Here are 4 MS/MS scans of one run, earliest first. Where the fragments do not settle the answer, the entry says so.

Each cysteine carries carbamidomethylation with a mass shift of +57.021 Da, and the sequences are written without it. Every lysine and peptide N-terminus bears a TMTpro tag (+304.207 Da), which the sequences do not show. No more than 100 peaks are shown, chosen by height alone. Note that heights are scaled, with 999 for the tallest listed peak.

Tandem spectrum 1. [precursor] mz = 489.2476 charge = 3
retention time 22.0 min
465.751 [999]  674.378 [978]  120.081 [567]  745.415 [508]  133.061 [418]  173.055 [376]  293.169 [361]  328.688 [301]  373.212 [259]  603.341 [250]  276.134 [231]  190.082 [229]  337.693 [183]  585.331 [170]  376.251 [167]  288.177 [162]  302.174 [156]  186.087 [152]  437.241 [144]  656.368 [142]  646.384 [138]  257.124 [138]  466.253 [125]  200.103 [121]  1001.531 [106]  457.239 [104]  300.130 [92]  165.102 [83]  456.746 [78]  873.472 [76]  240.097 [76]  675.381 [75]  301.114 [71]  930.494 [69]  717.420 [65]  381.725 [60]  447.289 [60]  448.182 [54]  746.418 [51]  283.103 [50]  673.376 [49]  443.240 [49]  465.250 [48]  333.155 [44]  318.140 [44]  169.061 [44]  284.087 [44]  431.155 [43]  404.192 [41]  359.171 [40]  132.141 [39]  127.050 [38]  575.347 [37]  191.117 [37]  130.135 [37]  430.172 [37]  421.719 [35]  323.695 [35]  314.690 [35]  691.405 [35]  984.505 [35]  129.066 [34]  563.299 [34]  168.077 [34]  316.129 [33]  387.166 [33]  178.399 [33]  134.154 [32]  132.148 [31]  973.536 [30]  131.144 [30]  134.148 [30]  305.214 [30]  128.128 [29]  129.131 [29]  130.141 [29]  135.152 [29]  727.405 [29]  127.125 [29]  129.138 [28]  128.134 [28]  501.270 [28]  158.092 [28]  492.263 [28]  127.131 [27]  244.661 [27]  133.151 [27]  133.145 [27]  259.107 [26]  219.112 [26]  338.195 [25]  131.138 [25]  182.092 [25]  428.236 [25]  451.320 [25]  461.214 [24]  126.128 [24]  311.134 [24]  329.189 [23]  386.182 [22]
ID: AAS[-18.0106]SAAQGAFQGN (toss-up); AASS[-18.0106]AAQGAFQGN (toss-up)
The peaks do not settle the modification site.
Protein's organism: Homo sapiens
Neutral mass: 1464.721 Da
Peaks accounted for, taking the likeliest candidate: Imm-F (120.081), tag reporter (126.128), tag reporter (127.125), tag reporter (127.131), tag reporter (128.128), tag reporter (128.134), int GA (129.066), tag reporter (129.131), tag reporter (129.138), tag reporter (130.135), tag reporter (130.141), tag reporter (131.138), tag reporter (131.144), tag reporter (132.141), tag reporter (132.148), tag reporter (133.145), tag reporter (133.151), tag reporter (134.148), tag reporter (134.154), tag reporter (135.152), int QG-CO (158.092), y2-NH3 (173.055), int QG (186.087), y2 (190.082), int AF-CO (191.117), int AQ (200.103), int AF (219.112), int AQG (257.124), int FQ (276.134), y3-H2O (300.130), y3-NH3 (301.114), tag ion (305.214), y3 (318.140), int FQG (333.155), b1 (376.251), int QGAF (404.192), b2 (447.289), y4-NH3 (448.182), a4 (575.347), b4-H2O (585.331), b4 (603.341), a5 (646.384), b5-H2O (656.368), b5 (674.378), b5 isotope (675.381), a6 (717.420), b6-H2O (727.405), b6 (745.415), b6 isotope (746.418), b7 (873.472), b8 (930.494), a9 (973.536), b9-NH3 (984.505), b9 (1001.531)

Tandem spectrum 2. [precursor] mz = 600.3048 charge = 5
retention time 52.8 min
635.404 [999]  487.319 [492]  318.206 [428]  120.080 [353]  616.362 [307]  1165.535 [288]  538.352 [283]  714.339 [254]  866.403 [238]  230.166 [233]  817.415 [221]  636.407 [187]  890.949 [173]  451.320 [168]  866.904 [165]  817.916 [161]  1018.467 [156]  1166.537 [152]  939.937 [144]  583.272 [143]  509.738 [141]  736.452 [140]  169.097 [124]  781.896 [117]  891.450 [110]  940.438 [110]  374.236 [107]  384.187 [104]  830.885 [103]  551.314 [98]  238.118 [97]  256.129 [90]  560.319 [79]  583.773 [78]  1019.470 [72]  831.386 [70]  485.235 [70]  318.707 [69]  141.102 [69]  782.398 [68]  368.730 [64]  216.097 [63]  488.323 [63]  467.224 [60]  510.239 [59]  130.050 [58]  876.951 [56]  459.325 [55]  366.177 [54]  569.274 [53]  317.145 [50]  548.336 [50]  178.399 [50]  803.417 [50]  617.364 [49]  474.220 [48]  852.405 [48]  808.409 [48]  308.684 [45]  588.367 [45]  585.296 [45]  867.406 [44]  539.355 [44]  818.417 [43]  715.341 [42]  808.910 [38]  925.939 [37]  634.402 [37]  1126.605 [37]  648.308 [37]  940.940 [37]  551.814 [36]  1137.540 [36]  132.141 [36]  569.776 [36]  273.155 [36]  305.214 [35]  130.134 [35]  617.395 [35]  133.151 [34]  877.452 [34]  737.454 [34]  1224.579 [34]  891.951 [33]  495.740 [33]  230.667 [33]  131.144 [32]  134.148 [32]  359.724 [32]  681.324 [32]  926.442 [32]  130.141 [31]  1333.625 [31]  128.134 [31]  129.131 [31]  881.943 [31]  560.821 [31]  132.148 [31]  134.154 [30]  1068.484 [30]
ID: S[+79.9663]LEPAENVHGAGGGAFPASQTPSK (near certain)
Calculated mass: 2996.4890 Da
Protein's organism: Homo sapiens
Neutral mass: 2996.488 Da
Stretches of unproven order: S1-L2, P4-V8, G10-G14, P17-Q20
Peaks accounted for: Imm-F (120.080), tag reporter (128.134), tag reporter (129.131), tag reporter (130.134), tag reporter (130.141), tag reporter (131.144), tag reporter (132.141), tag reporter (132.148), tag reporter (133.151), tag reporter (134.148), tag reporter (134.154), int PA-CO (141.102), int PA (169.097), int SQ (216.097), int PAS-H2O (238.118), int PAS (256.129), tag ion (305.214), int SQT (317.145), y3^2+ (318.206), y3^2+ isotope (318.707), y4-H2O^2+ (359.724), y4^2+ (368.730), int PASQ (384.187), y1 (451.320), int PASQT (485.235), b2-H3PO4 (487.319), b2-H3PO4 isotope (488.323), y2 (538.352), y2 isotope (539.355), y8-H2O^2+ (551.314), y8-H2O^2+ isotope (551.814), y8^2+ (560.319), y8^2+ isotope (560.821), b2 (585.296), b3-H3PO4 (616.362), b3-H3PO4 isotope (617.364), y3-H2O (617.395), y3 (635.404), y3 isotope (636.407), int PAENVH (648.308), b9^2+ (681.324), b3 (714.339), b3 isotope (715.341), y4 (736.452), y4 isotope (737.454), b14-H3PO4^2+ (781.896), b14-H3PO4^2+ isotope (782.398), b15-H3PO4^2+ (817.415), b15-H3PO4^2+ isotope (817.916), b15-H3PO4^2+ 2nd isotope (818.417), b14^2+ (830.885), b14^2+ isotope (831.386), b15^2+ (866.403), b15^2+ isotope (866.904), b15^2+ 2nd isotope (867.406), b16-H3PO4^2+ (890.949), b16-H3PO4^2+ isotope (891.450), b16-H3PO4^2+ 2nd isotope (891.951), b16^2+ (939.937), b16^2+ isotope (940.438), b16^2+ 2nd isotope (940.940), b8-H3PO4 (1126.605), b8 (1224.579)

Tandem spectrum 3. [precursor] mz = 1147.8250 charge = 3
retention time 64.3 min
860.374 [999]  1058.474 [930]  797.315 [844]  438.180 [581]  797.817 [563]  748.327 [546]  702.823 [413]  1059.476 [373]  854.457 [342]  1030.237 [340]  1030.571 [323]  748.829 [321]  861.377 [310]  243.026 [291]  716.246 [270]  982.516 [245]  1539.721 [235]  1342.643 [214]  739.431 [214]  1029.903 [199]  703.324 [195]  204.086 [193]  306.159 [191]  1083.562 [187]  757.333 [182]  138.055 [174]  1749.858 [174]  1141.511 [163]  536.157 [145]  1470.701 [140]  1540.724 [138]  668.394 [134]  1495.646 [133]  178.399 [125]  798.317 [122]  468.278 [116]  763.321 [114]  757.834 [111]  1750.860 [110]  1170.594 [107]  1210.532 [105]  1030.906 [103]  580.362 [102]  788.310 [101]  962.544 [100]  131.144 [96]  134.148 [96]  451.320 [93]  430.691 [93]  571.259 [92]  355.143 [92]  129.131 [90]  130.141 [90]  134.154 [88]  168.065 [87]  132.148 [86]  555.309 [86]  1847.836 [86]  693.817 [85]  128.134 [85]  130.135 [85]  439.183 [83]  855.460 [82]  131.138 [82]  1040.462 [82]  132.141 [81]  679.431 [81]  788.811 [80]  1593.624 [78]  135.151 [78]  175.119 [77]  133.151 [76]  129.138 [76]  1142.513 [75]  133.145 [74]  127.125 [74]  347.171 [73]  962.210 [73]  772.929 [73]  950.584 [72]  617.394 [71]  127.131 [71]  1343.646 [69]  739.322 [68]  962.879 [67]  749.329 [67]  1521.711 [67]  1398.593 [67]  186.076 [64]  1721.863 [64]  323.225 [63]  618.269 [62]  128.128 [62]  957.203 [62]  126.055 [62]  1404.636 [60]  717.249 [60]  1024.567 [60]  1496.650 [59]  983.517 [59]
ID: YSLADQTSGDQS[+79.9663]PLPPCT[+79.9663]PTPPCAEMR with an M+1 precursor (near certain)
Calculated mass: 3439.4498 Da
Protein's organism: Homo sapiens
Neutral mass: 3440.453 Da (M+1 peak)
Stretches of unproven order: G9-D10, S12-L14, P15-T18, P19-T20, P22-E25
Peaks accounted for: tag reporter (127.125), tag reporter (127.131), tag reporter (128.128), tag reporter (128.134), tag reporter (129.131), tag reporter (129.138), tag reporter (130.135), tag reporter (130.141), tag reporter (131.138), tag reporter (131.144), tag reporter (132.141), tag reporter (132.148), tag reporter (133.145), tag reporter (133.151), tag reporter (134.148), tag reporter (134.154), tag reporter (135.151), y1 (175.119), y2 (306.159), int PPC (355.143), y7^2+ (430.691), b1 (468.278), int PPCT[+79.9663] (536.157), b2 (555.309), y10-H3PO4^2+ (571.259), b3 (668.394), b4 (739.431), y13-H3PO4^2+ (748.327), y13-H3PO4^2+ isotope (748.829), y13-H3PO4^2+ 2nd isotope (749.329), y6 (763.321), y13-H2O^2+ (788.310), y13-H2O^2+ isotope (788.811), y13^2+ (797.315), y13^2+ isotope (797.817), y13^2+ 2nd isotope (798.317), b5 (854.457), b5 isotope (855.460), y7 (860.374), y7 isotope (861.377), b6 (982.516), b6 isotope (983.517), y9-H2O (1040.462), y9 (1058.474), y9 isotope (1059.476), b7 (1083.562), y10-H3PO4 (1141.511), y10-H3PO4 isotope (1142.513), b8 (1170.594), b10 (1342.643), b10 isotope (1343.646), y12-H3PO4 (1398.593), b11 (1470.701), y13-H3PO4 (1495.646), y13-H3PO4 isotope (1496.650), b12-H3PO4 (1539.721), b12-H3PO4 isotope (1540.724), y13 (1593.624), b14-H3PO4 (1749.858), b14-H3PO4 isotope (1750.860), b14 (1847.836)

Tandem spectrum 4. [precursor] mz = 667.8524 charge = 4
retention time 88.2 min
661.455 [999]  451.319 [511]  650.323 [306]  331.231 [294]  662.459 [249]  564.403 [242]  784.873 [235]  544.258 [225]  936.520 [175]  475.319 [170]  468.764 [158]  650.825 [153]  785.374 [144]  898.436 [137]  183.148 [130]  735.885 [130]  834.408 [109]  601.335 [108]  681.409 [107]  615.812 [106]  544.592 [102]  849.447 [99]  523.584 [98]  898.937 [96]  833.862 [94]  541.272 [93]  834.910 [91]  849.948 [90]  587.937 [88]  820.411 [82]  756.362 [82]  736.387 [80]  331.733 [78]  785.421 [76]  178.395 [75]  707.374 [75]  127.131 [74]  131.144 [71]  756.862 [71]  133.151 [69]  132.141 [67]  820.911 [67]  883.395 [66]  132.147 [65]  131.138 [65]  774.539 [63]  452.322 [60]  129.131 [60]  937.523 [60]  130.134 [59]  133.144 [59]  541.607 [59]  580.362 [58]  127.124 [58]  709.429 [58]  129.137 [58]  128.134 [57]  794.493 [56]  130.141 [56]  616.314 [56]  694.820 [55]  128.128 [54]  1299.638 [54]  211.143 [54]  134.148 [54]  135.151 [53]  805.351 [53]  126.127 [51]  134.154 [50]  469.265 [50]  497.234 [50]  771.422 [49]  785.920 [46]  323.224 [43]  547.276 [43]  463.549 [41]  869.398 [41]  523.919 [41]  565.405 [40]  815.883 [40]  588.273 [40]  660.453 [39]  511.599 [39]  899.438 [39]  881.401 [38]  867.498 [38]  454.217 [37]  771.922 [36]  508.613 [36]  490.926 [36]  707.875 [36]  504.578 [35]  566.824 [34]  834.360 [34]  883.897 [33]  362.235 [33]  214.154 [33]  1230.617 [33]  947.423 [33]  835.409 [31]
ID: GIPHSAS[+79.9663]PVS[+79.9663]PDGVQIPLK with an M+1 precursor (near certain)
Calculated mass: 2666.3731 Da
Protein's organism: Homo sapiens
Neutral mass: 2667.380 Da (M+1 peak)
Stretches of unproven order: P3-H4, S5-A6, S7-V9, S10-D12
Peaks accounted for: tag reporter (126.127), tag reporter (127.124), tag reporter (127.131), tag reporter (128.128), tag reporter (128.134), tag reporter (129.131), tag reporter (129.137), tag reporter (130.134), tag reporter (130.141), tag reporter (131.138), tag reporter (131.144), tag reporter (132.141), tag reporter (132.147), tag reporter (133.144), tag reporter (133.151), tag reporter (134.148), tag reporter (134.154), tag reporter (135.151), int IP-CO (183.148), int IP (211.143), y3^2+ (331.231), y3^2+ isotope (331.733), b1 (362.235), y1 (451.319), y1 isotope (452.322), b7-H3PO4^2+ (468.764), b7-H3PO4^2+ isotope (469.265), b2 (475.319), int PDGVQ (497.234), y2 (564.403), y2 isotope (565.405), b9-H3PO4^2+ (566.824), b9^2+ (615.812), b9^2+ isotope (616.314), b10-H3PO4^2+ (650.323), b10-H3PO4^2+ isotope (650.825), y3 (661.455), y3 isotope (662.459), b4 (709.429), b12-H3PO4^2+ (756.362), b12-H3PO4^2+ isotope (756.862), y4 (774.539), b13-H3PO4^2+ (784.873), b13-H3PO4^2+ isotope (785.374), b12^2+ (805.351), b13^2+ (833.862), b13^2+ isotope (834.360), b14-H3PO4^2+ (834.408), b14-H3PO4^2+ isotope (834.910), b14-H3PO4^2+ 2nd isotope (835.409), b6 (867.498), b14^2+ (883.395), b14^2+ isotope (883.897), b15-H3PO4^2+ (898.436), b15-H3PO4^2+ isotope (898.937), b15-H3PO4^2+ 2nd isotope (899.438), b7-H3PO4 (936.520), b7-H3PO4 isotope (937.523), b15^2+ (947.423), b9 (1230.617), b10-H3PO4 (1299.638)

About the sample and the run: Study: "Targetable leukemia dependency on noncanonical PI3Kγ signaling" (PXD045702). The biological source of the sample is Homo sapiens. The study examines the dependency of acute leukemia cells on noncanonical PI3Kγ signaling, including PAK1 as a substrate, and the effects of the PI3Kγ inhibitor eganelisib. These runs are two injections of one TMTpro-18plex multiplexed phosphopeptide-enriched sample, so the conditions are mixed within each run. Experimental condition: extract: phosphopeptide enrichment (Fe-NTA). Digestion of the proteins employed trypsin. Peptides were fragmented with HCD and the spectra were recorded on Orbitrap Fusion Lumos.